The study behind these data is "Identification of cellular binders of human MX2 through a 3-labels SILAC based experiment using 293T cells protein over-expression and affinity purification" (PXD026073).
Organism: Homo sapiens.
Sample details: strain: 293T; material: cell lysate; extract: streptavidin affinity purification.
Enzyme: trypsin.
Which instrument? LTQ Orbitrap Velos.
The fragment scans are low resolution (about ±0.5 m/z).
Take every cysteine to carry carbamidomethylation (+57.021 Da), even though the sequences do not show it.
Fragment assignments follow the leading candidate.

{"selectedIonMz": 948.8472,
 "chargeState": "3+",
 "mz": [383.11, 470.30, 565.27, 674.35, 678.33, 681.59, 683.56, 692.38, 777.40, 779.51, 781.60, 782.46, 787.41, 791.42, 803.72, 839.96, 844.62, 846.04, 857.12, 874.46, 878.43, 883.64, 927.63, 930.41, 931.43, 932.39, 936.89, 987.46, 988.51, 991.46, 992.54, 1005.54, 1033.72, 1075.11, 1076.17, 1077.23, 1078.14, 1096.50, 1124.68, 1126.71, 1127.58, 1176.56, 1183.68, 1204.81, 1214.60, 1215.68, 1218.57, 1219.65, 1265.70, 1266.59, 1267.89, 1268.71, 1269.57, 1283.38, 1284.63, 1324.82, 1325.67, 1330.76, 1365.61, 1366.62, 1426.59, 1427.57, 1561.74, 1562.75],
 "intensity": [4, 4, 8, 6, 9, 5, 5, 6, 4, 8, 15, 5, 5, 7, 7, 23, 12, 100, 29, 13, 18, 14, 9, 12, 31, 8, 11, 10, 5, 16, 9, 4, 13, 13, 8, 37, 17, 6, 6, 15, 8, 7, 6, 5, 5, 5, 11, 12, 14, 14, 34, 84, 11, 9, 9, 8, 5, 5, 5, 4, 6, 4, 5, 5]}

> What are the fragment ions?
565.27 (y4+); 678.33 (y5+ +I); 791.42 (y6+ +L); 878.43 (y7+ +S); 991.46 (y8+ +L); 1218.57 (y11+ +GGI); 1365.61 (y12+ +F); 1561.74 (y14+ +PV); 781.60 (y14++); 1033.72 (y20++); 1077.23 (y21++ +S); 1126.71 (y22++ +V); 1219.65 (y23++ +W); 1267.89 (y24++ +P); 846.04 (y24+++); 1324.82 (y25++ +I); 883.64 (y25+++); 692.38 (b6+); 779.51 (b7+ +S); 1283.38 (b13+); 927.63 (b19++); 1330.76 (b26++); 674.35 (b6-H2O+); 1075.11 (b22-H2O++); 992.54 (y8+ isotope); 1366.62 (y12+ isotope); 1562.75 (y14+ isotope)

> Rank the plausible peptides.
VPIPWVSGTSASTPVFGGILSLINEHR[Label:13C(6)15N(4)]
How sure: firm

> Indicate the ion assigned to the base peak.
The m/z 846.04 peak is y24+++, meaning the last 24 residues (PWVSGTSASTPVFGGILSLINEHR), charge 3+.

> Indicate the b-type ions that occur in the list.
b6, b7, b13, b19 and b26.